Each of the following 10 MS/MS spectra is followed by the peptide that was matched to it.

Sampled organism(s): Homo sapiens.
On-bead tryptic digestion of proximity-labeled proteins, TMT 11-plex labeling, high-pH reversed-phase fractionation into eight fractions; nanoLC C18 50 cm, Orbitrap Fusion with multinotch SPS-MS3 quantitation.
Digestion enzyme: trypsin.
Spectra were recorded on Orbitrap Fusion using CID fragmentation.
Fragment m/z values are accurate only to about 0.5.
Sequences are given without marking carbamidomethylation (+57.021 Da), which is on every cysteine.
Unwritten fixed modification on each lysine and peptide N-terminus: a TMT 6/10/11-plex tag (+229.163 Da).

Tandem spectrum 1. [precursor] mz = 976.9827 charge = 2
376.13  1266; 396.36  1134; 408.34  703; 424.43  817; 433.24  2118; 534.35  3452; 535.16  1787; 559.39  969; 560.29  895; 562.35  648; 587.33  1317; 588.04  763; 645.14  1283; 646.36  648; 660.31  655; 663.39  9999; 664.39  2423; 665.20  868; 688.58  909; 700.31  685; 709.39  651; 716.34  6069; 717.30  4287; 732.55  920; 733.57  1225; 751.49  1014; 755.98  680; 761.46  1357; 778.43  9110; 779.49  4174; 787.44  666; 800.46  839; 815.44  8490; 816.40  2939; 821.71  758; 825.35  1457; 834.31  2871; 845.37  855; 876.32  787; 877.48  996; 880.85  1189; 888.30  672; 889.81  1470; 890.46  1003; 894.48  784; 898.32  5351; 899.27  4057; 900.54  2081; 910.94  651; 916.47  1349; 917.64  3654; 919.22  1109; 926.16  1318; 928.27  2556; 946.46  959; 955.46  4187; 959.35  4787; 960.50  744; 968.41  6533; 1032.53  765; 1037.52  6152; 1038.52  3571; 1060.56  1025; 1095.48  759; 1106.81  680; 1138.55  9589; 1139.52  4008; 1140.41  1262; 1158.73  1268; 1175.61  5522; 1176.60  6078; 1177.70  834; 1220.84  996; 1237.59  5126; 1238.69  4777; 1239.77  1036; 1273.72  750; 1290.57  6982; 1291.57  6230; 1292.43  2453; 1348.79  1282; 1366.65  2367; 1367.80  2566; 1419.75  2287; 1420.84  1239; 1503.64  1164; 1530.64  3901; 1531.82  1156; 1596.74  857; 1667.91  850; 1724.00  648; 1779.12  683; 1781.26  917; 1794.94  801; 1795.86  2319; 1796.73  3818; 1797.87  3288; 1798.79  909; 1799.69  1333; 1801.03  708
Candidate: GHYEVTGSDDETGK
Confidence: 0.99
Cleavages seen: 9 of 13; From protein: Neuroblast differentiation-associated protein AHNAK (AHNAK, Q09666); Protein's organism: Homo sapiens; Order not shown by the fragments: G1-Y3, G7-S8, G13-K14
Fragment matches: 396.36 -> a(2), 433.24 -> y(2), 534.35 -> y(3), 559.39 -> a(3), 587.33 -> b(3), 663.39 -> y(4), 664.39 -> y(4)+i, 716.34 -> b(4), 778.43 -> y(5), 779.49 -> y(5)+i, 787.44 -> a(5), 815.44 -> b(5), 816.40 -> b(5)+i, 876.32 -> y(6)-NH3, 916.47 -> b(6), 955.46 -> b(7)-H2O, 968.41 -> p-H2O^2, 1032.53 -> a(8), 1037.52 -> y(8), 1038.52 -> y(8)+i, 1060.56 -> b(8), 1138.55 -> y(9), 1139.52 -> y(9)+i, 1175.61 -> b(9), 1237.59 -> y(10), 1238.69 -> y(10)+i, 1290.57 -> b(10), 1291.57 -> b(10)+i, 1366.65 -> y(11), 1419.75 -> b(11), 1420.84 -> b(11)+i

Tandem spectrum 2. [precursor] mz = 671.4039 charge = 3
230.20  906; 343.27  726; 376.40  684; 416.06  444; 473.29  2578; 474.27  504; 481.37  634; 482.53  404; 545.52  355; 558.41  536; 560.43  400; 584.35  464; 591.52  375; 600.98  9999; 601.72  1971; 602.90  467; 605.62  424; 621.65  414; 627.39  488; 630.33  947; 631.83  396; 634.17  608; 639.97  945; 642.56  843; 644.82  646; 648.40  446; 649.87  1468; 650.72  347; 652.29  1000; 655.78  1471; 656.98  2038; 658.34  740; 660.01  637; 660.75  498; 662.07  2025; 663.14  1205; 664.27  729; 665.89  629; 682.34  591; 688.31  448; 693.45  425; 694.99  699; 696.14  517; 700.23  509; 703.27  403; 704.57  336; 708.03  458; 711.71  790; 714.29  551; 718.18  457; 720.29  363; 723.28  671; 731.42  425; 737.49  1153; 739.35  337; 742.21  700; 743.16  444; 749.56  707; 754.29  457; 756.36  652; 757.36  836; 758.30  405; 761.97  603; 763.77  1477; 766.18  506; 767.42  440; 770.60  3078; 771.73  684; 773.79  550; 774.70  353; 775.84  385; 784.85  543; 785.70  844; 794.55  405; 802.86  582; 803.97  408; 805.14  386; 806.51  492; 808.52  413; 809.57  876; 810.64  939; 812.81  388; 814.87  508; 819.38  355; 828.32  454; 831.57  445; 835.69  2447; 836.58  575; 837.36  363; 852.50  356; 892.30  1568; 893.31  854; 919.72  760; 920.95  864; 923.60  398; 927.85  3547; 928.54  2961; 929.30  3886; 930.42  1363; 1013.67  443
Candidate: LTFAFNQMKPK
Confidence: 0.99
Cleavages seen: 4 of 10; From protein: Transient receptor potential cation channel subfamily M member 7 (TRPM7, Q96QT4); Protein's organism: Homo sapiens; Order not shown by the fragments: T2-F5, Q7-K9, P10-K11
Fragment matches: 343.27 -> b(1), 473.29 -> y(2), 474.27 -> y(2)+i, 770.60 -> b(9)^2, 809.57 -> b(5), 835.69 -> y(10)^2, 923.60 -> b(6)

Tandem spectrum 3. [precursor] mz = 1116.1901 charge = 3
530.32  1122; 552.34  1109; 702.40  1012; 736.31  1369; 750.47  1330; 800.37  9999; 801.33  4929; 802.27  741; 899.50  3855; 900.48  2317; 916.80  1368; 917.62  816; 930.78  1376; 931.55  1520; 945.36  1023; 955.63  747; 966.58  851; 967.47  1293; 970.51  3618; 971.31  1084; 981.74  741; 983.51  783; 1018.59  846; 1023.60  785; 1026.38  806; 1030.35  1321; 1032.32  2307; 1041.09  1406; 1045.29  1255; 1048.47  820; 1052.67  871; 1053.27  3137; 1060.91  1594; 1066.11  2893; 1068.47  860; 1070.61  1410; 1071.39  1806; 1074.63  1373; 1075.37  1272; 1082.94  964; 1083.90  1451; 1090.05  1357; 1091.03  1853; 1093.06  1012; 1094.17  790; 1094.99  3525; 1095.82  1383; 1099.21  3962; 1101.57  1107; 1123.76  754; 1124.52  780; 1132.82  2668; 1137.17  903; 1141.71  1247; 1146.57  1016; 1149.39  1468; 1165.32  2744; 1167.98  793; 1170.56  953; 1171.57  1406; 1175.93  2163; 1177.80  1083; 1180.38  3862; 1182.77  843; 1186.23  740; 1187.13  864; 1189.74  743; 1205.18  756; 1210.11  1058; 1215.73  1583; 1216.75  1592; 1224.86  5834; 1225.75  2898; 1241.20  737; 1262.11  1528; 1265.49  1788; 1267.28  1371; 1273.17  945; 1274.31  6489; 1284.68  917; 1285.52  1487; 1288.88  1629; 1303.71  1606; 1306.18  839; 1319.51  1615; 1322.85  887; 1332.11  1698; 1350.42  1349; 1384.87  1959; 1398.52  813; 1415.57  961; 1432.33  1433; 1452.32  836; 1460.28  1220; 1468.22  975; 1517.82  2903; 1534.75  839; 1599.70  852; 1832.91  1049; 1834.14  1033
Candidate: MDLIDLEDETIDAEVMNSLAVTM[+15.9949]DDFR
Confidence: 0.99
Cleavages seen: 12 of 26; From protein: Transitional endoplasmic reticulum ATPase (VCP, P55072); Protein's organism: Homo sapiens; Order not shown by the fragments: M1-I4, D5-E9, T10-I11, D12-E14, T22-M23, D24-R27
Fragment matches: 552.34 -> y(4), 702.40 -> b(4), 800.37 -> y(6), 801.33 -> y(6)+i, 899.50 -> y(7), 900.48 -> y(7)+i, 966.58 -> b(15)^2, 970.51 -> y(8), 1032.32 -> b(16)^2, 1123.76 -> b(18)-H2O^2, 1132.82 -> b(18)^2, 1170.56 -> y(10), 1180.38 -> b(19)-H2O^2, 1224.86 -> b(20)^2, 1265.49 -> y(22)^2 or b(21)-H2O^2, 1274.31 -> b(21)^2, 1284.68 -> y(11), 1303.71 -> b(9), 1398.52 -> b(23)^2 or y(12)-NH3, 1415.57 -> y(12), 1517.82 -> b(11), 1832.91 -> b(14)

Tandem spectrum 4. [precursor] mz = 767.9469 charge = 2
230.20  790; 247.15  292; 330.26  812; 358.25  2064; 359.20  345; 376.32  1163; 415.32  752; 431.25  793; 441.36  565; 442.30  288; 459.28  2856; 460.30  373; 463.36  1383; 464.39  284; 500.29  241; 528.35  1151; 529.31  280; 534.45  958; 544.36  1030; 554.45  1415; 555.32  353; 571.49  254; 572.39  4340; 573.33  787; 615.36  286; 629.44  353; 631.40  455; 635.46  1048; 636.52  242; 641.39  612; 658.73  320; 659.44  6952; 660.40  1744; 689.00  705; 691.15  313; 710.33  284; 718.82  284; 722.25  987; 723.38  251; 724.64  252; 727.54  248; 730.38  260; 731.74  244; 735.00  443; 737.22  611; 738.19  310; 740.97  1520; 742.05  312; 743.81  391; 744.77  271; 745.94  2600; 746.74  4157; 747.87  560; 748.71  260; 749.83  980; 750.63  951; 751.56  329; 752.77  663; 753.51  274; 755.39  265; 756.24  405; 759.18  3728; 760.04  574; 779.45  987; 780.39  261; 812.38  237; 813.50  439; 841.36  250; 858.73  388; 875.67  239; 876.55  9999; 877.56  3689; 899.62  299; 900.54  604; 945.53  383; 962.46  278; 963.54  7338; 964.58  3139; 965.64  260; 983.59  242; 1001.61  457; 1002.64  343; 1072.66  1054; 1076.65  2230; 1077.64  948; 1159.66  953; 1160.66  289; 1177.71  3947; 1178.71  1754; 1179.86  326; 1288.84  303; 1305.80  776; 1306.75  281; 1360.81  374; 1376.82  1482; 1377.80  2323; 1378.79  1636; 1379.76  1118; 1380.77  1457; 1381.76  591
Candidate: QTISPGSTASK
Confidence: 0.99
Cleavages seen: 10 of 10; From protein: Neuron navigator 3 (NAV3, Q8IVL0); Protein's organism: Homo sapiens; Order not shown by the fragments: none
Fragment matches: 330.26 -> a(1), 358.25 -> b(1), 376.32 -> y(1), 431.25 -> a(2), 441.36 -> b(2)-H2O, 459.28 -> b(2), 460.30 -> b(2)+i, 463.36 -> y(2), 464.39 -> y(2)+i, 534.45 -> y(3), 544.36 -> a(3), 554.45 -> b(3)-H2O, 572.39 -> b(3), 573.33 -> b(3)+i, 631.40 -> a(4), 635.46 -> y(4), 636.52 -> y(4)+i, 641.39 -> b(4)-H2O, 659.44 -> b(4), 660.40 -> b(4)+i, 759.18 -> p-H2O^2, 779.45 -> y(6), 780.39 -> y(6)+i, 813.50 -> b(6), 876.55 -> y(7), 877.56 -> y(7)+i, 900.54 -> b(7), 945.53 -> y(8)-H2O, 963.54 -> y(8), 964.58 -> y(8)+i, 983.59 -> b(8)-H2O, 1001.61 -> b(8), 1002.64 -> b(8)+i, 1072.66 -> b(9), 1076.65 -> y(9), 1077.64 -> y(9)+i, 1159.66 -> b(10), 1177.71 -> y(10), 1178.71 -> y(10)+i

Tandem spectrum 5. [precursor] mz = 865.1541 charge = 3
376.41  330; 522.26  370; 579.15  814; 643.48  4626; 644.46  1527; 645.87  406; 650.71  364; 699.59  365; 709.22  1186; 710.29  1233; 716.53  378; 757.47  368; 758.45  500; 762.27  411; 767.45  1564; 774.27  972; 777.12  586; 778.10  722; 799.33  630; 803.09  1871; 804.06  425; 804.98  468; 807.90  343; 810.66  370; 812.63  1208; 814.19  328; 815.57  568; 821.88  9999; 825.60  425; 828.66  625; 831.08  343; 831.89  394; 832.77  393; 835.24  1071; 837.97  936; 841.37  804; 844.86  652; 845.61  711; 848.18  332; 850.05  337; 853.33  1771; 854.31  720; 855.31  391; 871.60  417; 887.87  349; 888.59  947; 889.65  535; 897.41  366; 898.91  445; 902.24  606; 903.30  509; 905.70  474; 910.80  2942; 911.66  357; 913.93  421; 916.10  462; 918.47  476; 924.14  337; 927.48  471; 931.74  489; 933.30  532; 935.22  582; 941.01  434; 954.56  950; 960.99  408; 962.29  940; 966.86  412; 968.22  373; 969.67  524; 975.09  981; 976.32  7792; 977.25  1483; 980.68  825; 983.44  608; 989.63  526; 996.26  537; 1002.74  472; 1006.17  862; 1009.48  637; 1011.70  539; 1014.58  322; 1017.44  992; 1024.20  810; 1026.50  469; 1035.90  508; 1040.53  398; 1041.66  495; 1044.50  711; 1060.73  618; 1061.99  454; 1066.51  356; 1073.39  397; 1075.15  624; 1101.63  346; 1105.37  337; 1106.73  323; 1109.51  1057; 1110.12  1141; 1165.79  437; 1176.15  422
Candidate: KGQAVTLMMDATNMPAVK
Confidence: 0.99
Cleavages seen: 6 of 17; From protein: Squalene synthase (FDFT1, P37268); Protein's organism: Homo sapiens; Order not shown by the fragments: K1-L7, M8-A11, P15-V17
Fragment matches: 376.41 -> y(1), 579.15 -> b(7)^2, 643.48 -> y(4), 710.29 -> b(9)^2 or y(11)-H2O^2, 774.27 -> y(5), 803.09 -> b(11)^2, 853.33 -> b(12)^2, 888.59 -> y(6), 889.65 -> y(6)+i, 910.80 -> b(13)^2, 976.32 -> b(14)^2, 989.63 -> y(7), 1109.51 -> b(17)^2

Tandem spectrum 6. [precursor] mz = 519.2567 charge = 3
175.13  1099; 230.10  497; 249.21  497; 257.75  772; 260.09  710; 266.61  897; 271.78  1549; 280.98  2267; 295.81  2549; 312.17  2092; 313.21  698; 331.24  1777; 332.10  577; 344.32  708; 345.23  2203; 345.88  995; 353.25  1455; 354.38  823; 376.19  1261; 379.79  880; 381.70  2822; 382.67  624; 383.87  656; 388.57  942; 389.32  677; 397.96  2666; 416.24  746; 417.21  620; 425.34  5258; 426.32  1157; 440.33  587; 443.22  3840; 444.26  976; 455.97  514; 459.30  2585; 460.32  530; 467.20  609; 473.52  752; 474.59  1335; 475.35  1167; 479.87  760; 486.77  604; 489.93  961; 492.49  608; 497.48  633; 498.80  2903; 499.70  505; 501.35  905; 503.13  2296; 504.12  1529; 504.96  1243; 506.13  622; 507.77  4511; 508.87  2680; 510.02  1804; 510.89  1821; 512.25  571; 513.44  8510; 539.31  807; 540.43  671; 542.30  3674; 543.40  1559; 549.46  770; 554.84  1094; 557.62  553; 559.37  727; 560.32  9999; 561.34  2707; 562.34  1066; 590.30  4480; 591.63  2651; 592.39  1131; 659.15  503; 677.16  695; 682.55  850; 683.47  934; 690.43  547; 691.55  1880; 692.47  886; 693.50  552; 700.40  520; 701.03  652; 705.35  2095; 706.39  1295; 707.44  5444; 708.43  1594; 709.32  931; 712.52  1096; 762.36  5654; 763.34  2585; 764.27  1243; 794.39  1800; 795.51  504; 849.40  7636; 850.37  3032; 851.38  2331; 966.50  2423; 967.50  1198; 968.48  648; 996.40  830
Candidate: TQTFSGDFMHR
Confidence: 0.99
Cleavages seen: 10 of 10; From protein: Transmembrane protein 87A (TMEM87A, Q8NBN3); Protein's organism: Homo sapiens; Order not shown by the fragments: none
Fragment matches: 175.13 -> y(1), 295.81 -> y(4)^2, 312.17 -> y(2), 331.24 -> b(1), 353.25 -> y(5)^2, 381.70 -> y(6)^2, 397.96 -> b(5)^2, 425.34 -> y(7)^2, 443.22 -> y(3), 444.26 -> y(3)+i, 459.30 -> b(2), 460.32 -> b(2)+i, 498.80 -> y(8)^2, 513.44 -> p-H2O^3, 542.30 -> b(3)-H2O, 543.40 -> b(3)-H2O+i, 549.46 -> y(9)^2, 560.32 -> b(3), 561.34 -> b(3)+i, 590.30 -> y(4), 690.43 -> b(4)-NH3, 691.55 -> b(10)^2, 705.35 -> y(5), 707.44 -> b(4), 708.43 -> b(4)+i, 762.36 -> y(6), 763.34 -> y(6)+i, 794.39 -> b(5), 795.51 -> b(5)+i, 849.40 -> y(7), 850.37 -> y(7)+i, 966.50 -> b(7), 967.50 -> b(7)+i, 996.40 -> y(8)

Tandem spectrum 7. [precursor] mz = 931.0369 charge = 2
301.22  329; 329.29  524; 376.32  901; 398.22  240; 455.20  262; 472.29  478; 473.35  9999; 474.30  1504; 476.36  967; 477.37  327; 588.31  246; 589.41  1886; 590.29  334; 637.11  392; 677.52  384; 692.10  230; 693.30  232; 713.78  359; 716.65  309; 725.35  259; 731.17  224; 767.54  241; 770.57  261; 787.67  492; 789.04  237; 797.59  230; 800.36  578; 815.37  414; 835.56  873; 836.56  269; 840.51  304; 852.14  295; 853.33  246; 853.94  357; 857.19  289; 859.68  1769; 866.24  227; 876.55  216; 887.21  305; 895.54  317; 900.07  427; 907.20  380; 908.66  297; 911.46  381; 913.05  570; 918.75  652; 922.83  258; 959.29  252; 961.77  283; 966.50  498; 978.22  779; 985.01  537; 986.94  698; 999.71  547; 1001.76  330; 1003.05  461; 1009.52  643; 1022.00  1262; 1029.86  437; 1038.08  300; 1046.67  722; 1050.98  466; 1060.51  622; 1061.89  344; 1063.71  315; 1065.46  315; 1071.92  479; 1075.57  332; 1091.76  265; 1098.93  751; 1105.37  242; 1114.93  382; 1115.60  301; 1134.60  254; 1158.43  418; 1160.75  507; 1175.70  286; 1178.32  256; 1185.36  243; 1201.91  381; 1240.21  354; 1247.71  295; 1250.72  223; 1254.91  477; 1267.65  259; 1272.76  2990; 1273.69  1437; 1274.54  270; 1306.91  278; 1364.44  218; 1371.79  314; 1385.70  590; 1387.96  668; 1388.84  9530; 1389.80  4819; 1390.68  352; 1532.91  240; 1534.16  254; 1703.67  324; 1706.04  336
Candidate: VFLPCTVNLDPK
Confidence: 0.99
Cleavages seen: 8 of 11; From protein: Kinase D-interacting substrate of 220 kDa (KIDINS220, Q9ULH0); Protein's organism: Homo sapiens; Order not shown by the fragments: C5-V7, L9-D10
Fragment matches: 301.22 -> a(1), 329.29 -> b(1), 376.32 -> y(1), 473.35 -> y(2), 474.30 -> y(2)+i, 476.36 -> b(2), 477.37 -> b(2)+i, 589.41 -> b(3), 590.29 -> b(3)+i, 797.59 -> y(5)-H2O, 1046.67 -> b(7), 1160.75 -> b(8), 1175.70 -> y(8), 1272.76 -> y(9), 1371.79 -> b(10)-NH3, 1388.84 -> b(10), 1389.80 -> b(10)+i, 1532.91 -> y(11)

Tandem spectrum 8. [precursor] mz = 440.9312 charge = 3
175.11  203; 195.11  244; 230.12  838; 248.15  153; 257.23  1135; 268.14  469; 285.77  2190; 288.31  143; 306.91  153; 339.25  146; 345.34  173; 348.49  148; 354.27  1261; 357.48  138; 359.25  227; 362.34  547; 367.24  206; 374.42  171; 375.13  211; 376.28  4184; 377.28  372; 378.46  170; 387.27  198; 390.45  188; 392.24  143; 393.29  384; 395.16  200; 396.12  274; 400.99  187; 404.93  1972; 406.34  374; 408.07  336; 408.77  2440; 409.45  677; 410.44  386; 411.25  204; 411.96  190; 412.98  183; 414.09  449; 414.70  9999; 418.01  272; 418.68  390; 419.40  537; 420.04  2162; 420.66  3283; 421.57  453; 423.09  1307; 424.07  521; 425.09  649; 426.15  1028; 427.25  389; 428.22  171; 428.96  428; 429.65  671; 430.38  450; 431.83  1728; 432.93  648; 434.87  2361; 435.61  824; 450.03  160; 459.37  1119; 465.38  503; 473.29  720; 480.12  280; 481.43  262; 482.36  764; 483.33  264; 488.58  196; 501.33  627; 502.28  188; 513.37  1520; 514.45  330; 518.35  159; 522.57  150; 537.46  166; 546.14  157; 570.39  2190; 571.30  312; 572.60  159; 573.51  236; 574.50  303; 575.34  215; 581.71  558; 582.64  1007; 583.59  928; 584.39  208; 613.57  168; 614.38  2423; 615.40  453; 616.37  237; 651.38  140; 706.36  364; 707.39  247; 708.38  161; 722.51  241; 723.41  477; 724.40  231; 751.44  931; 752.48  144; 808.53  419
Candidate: EAALHGHK
Confidence: 0.99
Cleavages seen: 5 of 7; From protein: Ras-related protein Rab-34 (RAB34, Q9BZG1); Protein's organism: Homo sapiens; Order not shown by the fragments: E1-A3
Fragment matches: 257.23 -> y(2)^2, 285.77 -> y(3)^2, 354.27 -> y(4)^2, 376.28 -> y(1), 377.28 -> y(1)+i, 404.93 -> b(6)^2, 501.33 -> b(3), 502.28 -> b(3)+i, 513.37 -> y(2), 514.45 -> y(2)+i, 570.39 -> y(3), 571.30 -> y(3)+i, 614.38 -> b(4), 615.40 -> b(4)+i, 751.44 -> b(5), 752.48 -> b(5)+i, 808.53 -> b(6)

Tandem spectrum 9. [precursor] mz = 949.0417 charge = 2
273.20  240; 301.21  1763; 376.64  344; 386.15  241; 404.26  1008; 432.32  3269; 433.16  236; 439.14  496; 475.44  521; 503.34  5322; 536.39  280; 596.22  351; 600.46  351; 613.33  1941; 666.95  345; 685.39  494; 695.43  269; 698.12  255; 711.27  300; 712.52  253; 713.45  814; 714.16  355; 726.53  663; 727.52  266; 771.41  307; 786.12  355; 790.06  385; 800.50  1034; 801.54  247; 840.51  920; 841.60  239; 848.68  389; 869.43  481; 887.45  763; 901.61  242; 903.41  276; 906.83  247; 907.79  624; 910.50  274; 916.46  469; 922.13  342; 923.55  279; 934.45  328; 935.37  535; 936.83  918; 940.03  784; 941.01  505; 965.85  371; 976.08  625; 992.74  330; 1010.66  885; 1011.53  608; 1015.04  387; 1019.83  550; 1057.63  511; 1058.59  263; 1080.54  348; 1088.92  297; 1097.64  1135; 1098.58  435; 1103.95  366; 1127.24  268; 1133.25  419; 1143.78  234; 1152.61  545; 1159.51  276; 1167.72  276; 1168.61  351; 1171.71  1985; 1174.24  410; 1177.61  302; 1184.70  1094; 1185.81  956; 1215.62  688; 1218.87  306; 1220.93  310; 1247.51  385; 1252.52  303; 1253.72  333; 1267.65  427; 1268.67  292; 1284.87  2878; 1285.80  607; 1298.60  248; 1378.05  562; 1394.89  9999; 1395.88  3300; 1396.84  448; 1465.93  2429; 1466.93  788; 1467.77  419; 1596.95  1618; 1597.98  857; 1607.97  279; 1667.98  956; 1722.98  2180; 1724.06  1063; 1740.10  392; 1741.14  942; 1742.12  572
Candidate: AMAPLSSGINLPLLDR
Confidence: 0.99
Cleavages seen: 12 of 15; From protein: Ephrin type-B receptor 2 (EPHB2, P29323); Protein's organism: Homo sapiens; Order not shown by the fragments: G8-I9, P12-L14
Fragment matches: 301.21 -> b(1), 386.15 -> y(3)-NH3, 404.26 -> a(2), 432.32 -> b(2), 433.16 -> b(2)+i, 503.34 -> b(3), 600.46 -> b(4), 613.33 -> y(5), 685.39 -> a(5), 695.43 -> b(5)-H2O, 713.45 -> b(5), 726.53 -> y(6), 727.52 -> y(6)+i, 800.50 -> b(6), 801.54 -> b(6)+i, 840.51 -> y(7), 841.60 -> y(7)+i, 869.43 -> b(7)-H2O, 887.45 -> b(7), 1010.66 -> y(9), 1011.53 -> y(9)+i, 1057.63 -> b(9), 1058.59 -> b(9)+i, 1097.64 -> y(10), 1098.58 -> y(10)+i, 1167.72 -> y(11)-NH3, 1171.71 -> b(10), 1184.70 -> y(11), 1185.81 -> y(11)+i, 1267.65 -> b(11)-NH3, 1268.67 -> b(11)-NH3+i, 1284.87 -> b(11), 1285.80 -> b(11)+i, 1394.89 -> y(13), 1395.88 -> y(13)+i, 1465.93 -> y(14), 1596.95 -> y(15), 1597.98 -> y(15)+i, 1607.97 -> b(14), 1722.98 -> b(15), 1724.06 -> b(15)+i

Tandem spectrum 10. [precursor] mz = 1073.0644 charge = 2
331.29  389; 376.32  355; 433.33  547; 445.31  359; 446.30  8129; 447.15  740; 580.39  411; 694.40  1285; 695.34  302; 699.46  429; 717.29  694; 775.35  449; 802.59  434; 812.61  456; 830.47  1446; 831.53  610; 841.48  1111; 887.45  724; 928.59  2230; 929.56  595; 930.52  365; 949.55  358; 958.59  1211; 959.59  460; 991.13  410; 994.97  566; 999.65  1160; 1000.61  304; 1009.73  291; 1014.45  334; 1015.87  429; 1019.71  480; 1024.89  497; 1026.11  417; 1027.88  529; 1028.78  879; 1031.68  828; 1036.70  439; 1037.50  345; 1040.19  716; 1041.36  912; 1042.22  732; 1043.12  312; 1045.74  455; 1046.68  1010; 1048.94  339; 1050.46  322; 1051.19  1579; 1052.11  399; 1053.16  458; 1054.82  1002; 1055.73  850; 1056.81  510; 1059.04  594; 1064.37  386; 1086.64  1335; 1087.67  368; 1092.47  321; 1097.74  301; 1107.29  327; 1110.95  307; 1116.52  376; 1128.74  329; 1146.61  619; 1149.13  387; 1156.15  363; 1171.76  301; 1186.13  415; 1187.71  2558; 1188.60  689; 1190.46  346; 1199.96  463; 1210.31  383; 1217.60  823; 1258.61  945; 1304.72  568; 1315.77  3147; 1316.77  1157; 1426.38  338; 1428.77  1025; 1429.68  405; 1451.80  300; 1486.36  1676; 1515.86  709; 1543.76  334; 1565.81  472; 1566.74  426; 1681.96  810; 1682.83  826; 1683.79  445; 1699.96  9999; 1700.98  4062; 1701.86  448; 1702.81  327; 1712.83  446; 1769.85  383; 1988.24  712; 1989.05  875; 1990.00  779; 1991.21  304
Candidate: TDPSSLGATSASFNFGK
Confidence: 0.99
Cleavages seen: 15 of 16; From protein: Nuclear pore complex protein Nup50 (NUP50, Q9UKX7); Protein's organism: Homo sapiens; Order not shown by the fragments: P3-S4
Fragment matches: 331.29 -> b(1), 376.32 -> y(1), 433.33 -> y(2), 446.30 -> b(2), 447.15 -> b(2)+i, 580.39 -> y(3), 694.40 -> y(4), 695.34 -> y(4)+i, 699.46 -> b(5)-H2O, 717.29 -> b(5), 802.59 -> a(6), 812.61 -> b(6)-H2O, 830.47 -> b(6), 831.53 -> b(6)+i, 841.48 -> y(5), 887.45 -> b(7), 928.59 -> y(6), 929.56 -> y(6)+i, 958.59 -> b(8), 959.59 -> b(8)+i, 999.65 -> y(7), 1000.61 -> y(7)+i, 1031.68 -> a(9), 1086.64 -> y(8), 1087.67 -> y(8)+i, 1128.74 -> b(10)-H2O, 1146.61 -> b(10), 1187.71 -> y(9), 1188.60 -> y(9)+i, 1217.60 -> b(11), 1258.61 -> y(10), 1304.72 -> b(12), 1315.77 -> y(11), 1316.77 -> y(11)+i, 1428.77 -> y(12), 1429.68 -> y(12)+i, 1451.80 -> b(13), 1515.86 -> y(13), 1565.81 -> b(14), 1566.74 -> b(14)+i, 1681.96 -> y(15)-H2O, 1682.83 -> y(15)-H2O+i, 1699.96 -> y(15), 1700.98 -> y(15)+i, 1712.83 -> b(15), 1769.85 -> b(16)